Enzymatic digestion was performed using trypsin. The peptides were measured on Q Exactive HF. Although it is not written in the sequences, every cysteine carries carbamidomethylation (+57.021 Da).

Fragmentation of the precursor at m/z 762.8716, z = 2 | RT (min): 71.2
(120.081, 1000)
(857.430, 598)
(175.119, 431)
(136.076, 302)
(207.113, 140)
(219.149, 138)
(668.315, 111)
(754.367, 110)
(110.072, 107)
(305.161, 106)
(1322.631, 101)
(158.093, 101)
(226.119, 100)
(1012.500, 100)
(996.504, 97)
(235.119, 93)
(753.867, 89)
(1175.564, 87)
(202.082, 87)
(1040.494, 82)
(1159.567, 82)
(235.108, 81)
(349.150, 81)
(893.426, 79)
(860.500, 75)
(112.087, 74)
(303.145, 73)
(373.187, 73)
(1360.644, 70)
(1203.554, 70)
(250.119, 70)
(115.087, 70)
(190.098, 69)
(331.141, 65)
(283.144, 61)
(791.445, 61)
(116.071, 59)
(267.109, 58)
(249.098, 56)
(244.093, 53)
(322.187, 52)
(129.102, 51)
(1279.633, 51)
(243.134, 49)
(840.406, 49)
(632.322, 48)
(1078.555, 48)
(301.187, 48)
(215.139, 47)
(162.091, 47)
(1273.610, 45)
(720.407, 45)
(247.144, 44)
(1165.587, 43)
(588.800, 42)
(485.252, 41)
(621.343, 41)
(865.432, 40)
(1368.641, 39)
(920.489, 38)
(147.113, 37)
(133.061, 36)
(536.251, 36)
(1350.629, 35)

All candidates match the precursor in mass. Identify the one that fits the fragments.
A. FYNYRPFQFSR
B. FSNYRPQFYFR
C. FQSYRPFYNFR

B, FSNYRPQFYFR. Tally of matched b and y ions: 2 for A, 13 for B and 4 for C.

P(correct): 99%
Peak labels: 175.12 = y1 +R, 322.19 = y2 +F, 485.25 = y3 +Y, 632.32 = y4 +F, 857.43 = y6 +PQ, 588.80 = y8++ +YR, 235.11 = b2 +FS, 349.15 = b3 +N, 668.32 = b5 +YR, 893.43 = b7 +PQ, 1040.49 = b8 +F, 1203.55 = b9 +Y, 1350.63 = b10 +F, 158.09 = y1-NH3, 305.16 = y2-NH3, 840.41 = y6-NH3, 996.50 = y7-NH3, 1159.57 = y8-NH3, 1273.61 = y9-NH3, 1360.64 = y10-NH3, 331.14 = b3-H2O, 207.11 = a2, 865.43 = a7, 1012.50 = a8, 1175.56 = a9, 1322.63 = a10, 753.87 = precursor-H2O++, 754.37 = precursor-NH3++, 202.08 = int SN, 226.12 = int PQ, 373.19 = int PQF, 536.25 = int PQFY, 112.09 = immonium R-NH3, 120.08 = immonium F, 136.08 = immonium Y